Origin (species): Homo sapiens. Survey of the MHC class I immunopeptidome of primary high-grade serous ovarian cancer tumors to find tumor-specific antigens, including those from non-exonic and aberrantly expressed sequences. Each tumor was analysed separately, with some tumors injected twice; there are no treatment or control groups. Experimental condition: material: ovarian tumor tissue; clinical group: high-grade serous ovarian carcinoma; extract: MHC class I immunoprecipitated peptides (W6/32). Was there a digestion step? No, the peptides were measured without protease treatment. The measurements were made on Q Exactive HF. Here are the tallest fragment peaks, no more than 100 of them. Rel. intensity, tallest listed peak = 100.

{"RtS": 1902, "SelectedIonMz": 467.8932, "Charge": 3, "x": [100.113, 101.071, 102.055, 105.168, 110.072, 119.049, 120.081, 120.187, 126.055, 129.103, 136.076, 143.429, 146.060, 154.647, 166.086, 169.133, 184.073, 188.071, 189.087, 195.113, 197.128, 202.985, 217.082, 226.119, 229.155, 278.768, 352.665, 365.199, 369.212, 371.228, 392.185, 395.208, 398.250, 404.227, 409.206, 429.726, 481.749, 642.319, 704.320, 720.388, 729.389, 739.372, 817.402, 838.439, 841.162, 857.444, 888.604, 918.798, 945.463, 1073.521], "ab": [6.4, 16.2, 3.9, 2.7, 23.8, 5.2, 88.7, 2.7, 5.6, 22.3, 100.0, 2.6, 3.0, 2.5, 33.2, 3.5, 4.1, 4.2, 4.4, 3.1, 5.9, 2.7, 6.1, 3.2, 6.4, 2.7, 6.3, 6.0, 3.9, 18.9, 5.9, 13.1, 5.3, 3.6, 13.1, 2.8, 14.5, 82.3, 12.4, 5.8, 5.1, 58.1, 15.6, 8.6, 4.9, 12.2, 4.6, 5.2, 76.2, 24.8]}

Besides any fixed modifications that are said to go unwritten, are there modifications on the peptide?
Negative.

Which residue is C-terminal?
F (phenylalanine).

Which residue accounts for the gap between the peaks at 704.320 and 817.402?
Spacing 113.082 -> leucine or isoleucine (L/I), residue mass 113.084.

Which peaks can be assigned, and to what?
* 166.086 = y1
* 217.082 = b2
* 704.320 = b6
* 352.665 = b6^2+
* 817.402 = b7
* 409.206 = b7^2+
* 945.463 = b8
* 1073.521 = b9
* 189.087 = a2
* 101.071 = imm Q
* 102.055 = imm E
* 110.072 = imm H
* 120.081 = imm F
* 136.076 = imm Y

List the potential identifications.
SEHGRHLQQYF 0.99

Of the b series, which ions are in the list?
b2, b6, b7, b8 and b9.

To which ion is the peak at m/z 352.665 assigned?
The identity of the m/z 352.665 peak is b6^2+: the first 6 residues (SEHGRH), charge 2+.

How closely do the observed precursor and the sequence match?
Calculated m/z 467.8935 implies an error of -0.6 ppm.

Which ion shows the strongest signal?
m/z 136.076 is due to imm Y, that is, the immonium ion of tyrosine.